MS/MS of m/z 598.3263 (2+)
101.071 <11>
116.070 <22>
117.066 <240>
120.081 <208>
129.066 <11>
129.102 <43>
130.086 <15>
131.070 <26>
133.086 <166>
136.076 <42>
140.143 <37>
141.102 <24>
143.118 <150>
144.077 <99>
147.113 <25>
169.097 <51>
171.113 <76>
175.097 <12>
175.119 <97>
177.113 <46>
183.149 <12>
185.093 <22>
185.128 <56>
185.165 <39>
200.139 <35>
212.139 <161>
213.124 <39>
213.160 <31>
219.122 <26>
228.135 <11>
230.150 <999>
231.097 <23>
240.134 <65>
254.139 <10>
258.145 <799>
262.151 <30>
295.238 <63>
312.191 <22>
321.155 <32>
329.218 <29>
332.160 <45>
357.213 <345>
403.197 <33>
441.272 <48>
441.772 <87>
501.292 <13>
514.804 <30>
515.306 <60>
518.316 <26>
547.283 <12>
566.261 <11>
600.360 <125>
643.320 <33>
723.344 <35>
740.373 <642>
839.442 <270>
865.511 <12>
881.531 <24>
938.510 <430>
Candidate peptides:
#1 [Carbamidomethyl]-SLVVPAYAYR, 65%
Measured neutral mass: 1194.638 Da
Fragment matches:
101.071 <11> (unknown)
116.070 <22> (unknown)
117.066 <240> (a1)
120.081 <208> (unknown)
129.066 <11> (unknown)
129.102 <43> (unknown)
130.086 <15> (unknown)
131.070 <26> (unknown)
133.086 <166> (unknown)
136.076 <42> (Y immonium)
140.143 <37> (unknown)
141.102 <24> (internal PA-CO)
143.118 <150> (unknown)
144.077 <99> (unknown)
147.113 <25> (unknown)
169.097 <51> (internal PA)
171.113 <76> (unknown)
175.097 <12> (unknown)
175.119 <97> (y1)
177.113 <46> (unknown)
183.149 <12> (unknown)
185.093 <22> (unknown)
185.128 <56> (unknown)
185.165 <39> (internal LV-CO)
200.139 <35> (unknown)
212.139 <161> (unknown)
213.124 <39> (unknown)
213.160 <31> (internal LV)
219.122 <26> (unknown)
228.135 <11> (unknown)
230.150 <999> (a2)
231.097 <23> (unknown)
240.134 <65> (b2-H2O)
254.139 <10> (unknown)
258.145 <799> (b2)
262.151 <30> (unknown)
295.238 <63> (unknown)
312.191 <22> (unknown)
321.155 <32> (y2-NH3)
329.218 <29> (a3)
332.160 <45> (internal PAY)
357.213 <345> (b3)
403.197 <33> (internal PAYA)
441.272 <48> (unknown)
441.772 <87> (unknown)
501.292 <13> (unknown)
514.804 <30> (unknown)
515.306 <60> (unknown)
518.316 <26> (unknown)
547.283 <12> (unknown)
566.261 <11> (internal PAYAY)
600.360 <125> (unknown)
643.320 <33> (y5)
723.344 <35> (y6-NH3)
740.373 <642> (y6)
839.442 <270> (y7)
865.511 <12> (unknown)
881.531 <24> (unknown)
938.510 <430> (y8)

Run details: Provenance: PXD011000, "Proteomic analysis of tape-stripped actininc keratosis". The sample analysed here came from Homo sapiens. Sample conditions: material: skin stratum corneum (tape strip); clinical group: normal skin. Protease: trypsin. Fragmentation was carried out by HCD, with Q Exactive as the instrument.